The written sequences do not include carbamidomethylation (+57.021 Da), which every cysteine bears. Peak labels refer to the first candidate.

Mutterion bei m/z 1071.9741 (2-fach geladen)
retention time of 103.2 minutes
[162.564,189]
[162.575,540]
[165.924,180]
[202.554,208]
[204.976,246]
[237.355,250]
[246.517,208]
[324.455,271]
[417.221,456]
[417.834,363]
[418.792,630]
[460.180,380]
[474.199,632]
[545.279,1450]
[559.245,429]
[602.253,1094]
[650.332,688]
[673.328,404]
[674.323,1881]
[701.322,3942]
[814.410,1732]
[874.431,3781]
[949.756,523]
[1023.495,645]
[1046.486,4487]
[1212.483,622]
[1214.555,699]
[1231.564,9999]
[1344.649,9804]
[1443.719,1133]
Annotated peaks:
y3 +NQR: 417.221
y4 +Q: 545.279
y5 +E: 674.323
y7 +SI: 874.431
y9 +GD: 1046.486
y11 +GQ: 1231.564
y12 +L: 1344.649
y13 +V: 1443.719
b5-H3PO4: 474.199
b6-H3PO4: 602.253
b7-H3PO4: 701.322
b8-H3PO4: 814.410
Rank 1: AAS[+79.9663]FDQVLGQGDSIEQNQR
Estimated confidence: confident
Calculated mass: 2141.9379 Da
Precursor error: -2.0 ppm
Matched intensity: 84%
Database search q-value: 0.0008
Protein match: Ankyrin-2 isoform X1 (LOC113044307, A0A6P6JJN4)
Protein positions: 3058-3076
Precursor neutral mass: 2141.934 Da
Order taken from the database: A1-Q6, G9-Q10, G11-D12, S13-I14, N17-R19

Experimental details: The sample was taken from Carassius carassius. The proteins had been digested by trypsin. Tandem mass spectra were obtained on Q Exactive.